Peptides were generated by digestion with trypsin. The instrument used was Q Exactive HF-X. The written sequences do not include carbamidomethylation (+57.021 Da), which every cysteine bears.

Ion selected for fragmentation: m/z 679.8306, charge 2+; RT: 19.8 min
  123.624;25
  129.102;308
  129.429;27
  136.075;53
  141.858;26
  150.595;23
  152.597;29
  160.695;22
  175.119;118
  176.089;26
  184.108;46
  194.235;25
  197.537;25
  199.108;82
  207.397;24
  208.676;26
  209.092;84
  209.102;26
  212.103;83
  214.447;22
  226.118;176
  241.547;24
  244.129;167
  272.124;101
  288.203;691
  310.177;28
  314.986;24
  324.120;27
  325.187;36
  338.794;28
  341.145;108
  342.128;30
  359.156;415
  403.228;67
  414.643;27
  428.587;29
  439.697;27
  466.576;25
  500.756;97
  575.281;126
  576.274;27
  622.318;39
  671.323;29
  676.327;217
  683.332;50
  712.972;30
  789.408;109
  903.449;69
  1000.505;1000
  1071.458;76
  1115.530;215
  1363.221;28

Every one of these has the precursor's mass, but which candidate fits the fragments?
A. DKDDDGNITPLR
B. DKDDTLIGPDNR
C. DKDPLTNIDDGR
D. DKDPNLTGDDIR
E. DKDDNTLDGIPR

DKDPNLTGDDIR, labeled D. Ion matches (b and y): 9 for A, 7 for B, 9 for C, 15 for D and 7 for E.

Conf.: firm
Peak assignments: 175.119 y1, 184.108 int PN-CO, 212.103 int PN, 226.118 b2-H2O, 244.129 b2, 288.203 y2, 325.187 int PNL, 341.145 b3-H2O, 342.128 b3-NH3, 359.156 b3, 403.228 y3, 500.756 y9^2+, 575.281 y5, 622.318 y11^2+, 671.323 precursor-NH3^2+, 676.327 y6, 683.332 b6, 789.408 y7, 903.449 y8, 1000.505 y9, 1071.458 b10, 1115.530 y10